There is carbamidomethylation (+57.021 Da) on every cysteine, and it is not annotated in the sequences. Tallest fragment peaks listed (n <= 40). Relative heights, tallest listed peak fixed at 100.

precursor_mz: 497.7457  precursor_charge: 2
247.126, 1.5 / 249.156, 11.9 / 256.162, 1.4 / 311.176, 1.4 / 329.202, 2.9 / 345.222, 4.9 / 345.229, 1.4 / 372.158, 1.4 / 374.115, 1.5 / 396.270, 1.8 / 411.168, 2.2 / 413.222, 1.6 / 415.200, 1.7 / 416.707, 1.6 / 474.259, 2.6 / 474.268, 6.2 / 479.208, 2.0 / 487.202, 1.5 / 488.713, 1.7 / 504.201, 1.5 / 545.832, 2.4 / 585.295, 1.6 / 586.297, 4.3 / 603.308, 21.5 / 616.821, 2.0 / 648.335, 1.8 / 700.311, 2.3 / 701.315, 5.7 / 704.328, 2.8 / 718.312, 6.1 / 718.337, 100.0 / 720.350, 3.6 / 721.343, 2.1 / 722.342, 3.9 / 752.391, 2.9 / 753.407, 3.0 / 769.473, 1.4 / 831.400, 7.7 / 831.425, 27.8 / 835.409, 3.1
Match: YLDEEVAR (prob. 99%)
PTMs: none
Molecular formula: C43H67N11O16
Bonds covered: 5 of 7
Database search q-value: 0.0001
Taxon: Candidatus Lokiarchaeum
Order not fixed by the main ion series: V6-R8
Fragment ions: [(249.156, "a2"), (345.222, "y3"), (474.268, "y4"), (487.202, "int(LDEE)"), (585.295, "y5-18"), (603.308, "y5"), (701.315, "y6-17"), (718.337, "y6"), (831.425, "y7")]

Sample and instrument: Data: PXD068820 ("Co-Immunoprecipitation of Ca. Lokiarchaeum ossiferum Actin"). Sampled organism(s): Candidatus Lokiarchaeum ossiferum. Experimental condition: material: formaldehyde-crosslinked cell lysate; treatment: anti-Lokiactin antibody pull-down; extract: immunoprecipitation, on-bead digest. Protease: trypsin. Source instrument: timsTOF HT.